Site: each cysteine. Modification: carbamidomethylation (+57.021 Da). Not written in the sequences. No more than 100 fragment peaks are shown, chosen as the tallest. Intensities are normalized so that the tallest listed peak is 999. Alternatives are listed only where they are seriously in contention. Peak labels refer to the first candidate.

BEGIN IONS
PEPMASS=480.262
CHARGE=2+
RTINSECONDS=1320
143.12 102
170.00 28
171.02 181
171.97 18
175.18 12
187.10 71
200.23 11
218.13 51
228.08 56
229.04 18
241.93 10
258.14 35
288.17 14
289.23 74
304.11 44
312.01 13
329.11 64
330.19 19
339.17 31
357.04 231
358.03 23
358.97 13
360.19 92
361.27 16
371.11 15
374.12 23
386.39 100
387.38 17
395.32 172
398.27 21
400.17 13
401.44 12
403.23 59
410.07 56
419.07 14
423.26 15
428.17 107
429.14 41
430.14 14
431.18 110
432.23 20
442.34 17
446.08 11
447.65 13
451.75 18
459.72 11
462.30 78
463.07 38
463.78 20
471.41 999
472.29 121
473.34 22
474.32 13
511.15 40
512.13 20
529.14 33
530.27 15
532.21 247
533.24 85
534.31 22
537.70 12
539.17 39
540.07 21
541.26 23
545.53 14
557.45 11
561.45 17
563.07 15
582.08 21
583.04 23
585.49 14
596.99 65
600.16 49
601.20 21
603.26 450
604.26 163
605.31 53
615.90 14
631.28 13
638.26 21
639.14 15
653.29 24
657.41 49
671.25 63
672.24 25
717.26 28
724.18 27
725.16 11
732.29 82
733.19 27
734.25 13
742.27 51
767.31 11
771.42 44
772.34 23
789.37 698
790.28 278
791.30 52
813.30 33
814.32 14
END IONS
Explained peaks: 218.13 [y2 +AK] | 289.23 [y3 +A] | 360.19 [y4 +A] | 431.18 [y5 +A] | 532.21 [y6 +T] | 603.26 [y7 +A] | 732.29 [y8 +E] | 789.37 [y9 +G] | 395.32 [y9^2] | 171.02 [b2 +GL] | 228.08 [b3 +G] | 357.04 [b4 +E] | 428.17 [b5 +A] | 529.14 [b6 +T] | 600.16 [b7 +A] | 671.25 [b8 +A] | 742.27 [b9 +A] | 813.30 [b10 +A] | 771.42 [y9-H2O] | 339.17 [b4-H2O] | 410.07 [b5-H2O] | 511.15 [b6-H2O] | 653.29 [b8-H2O] | 143.12 [a2] | 329.11 [a4] | 471.41 [p-H2O^2] | 358.03 [b4 13C] | 361.27 [y4 13C] | 429.14 [b5 13C] | 432.23 [y5 13C] | 530.27 [b6 13C] | 533.24 [y6 13C] | 601.20 [b7 13C] | 604.26 [y7 13C] | 672.24 [b8 13C] | 733.19 [y8 13C] | 790.28 [y9 13C] | 814.32 [b10 13C]
Sequences that fit:
- GLGEATAAAAK, probability 0.99
Mods: none; Chemical formula: C40H70N12O15

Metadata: Digestion was done with trypsin. How were the ions fragmented? By CID. The fragment scans are low resolution (about ±0.5 m/z).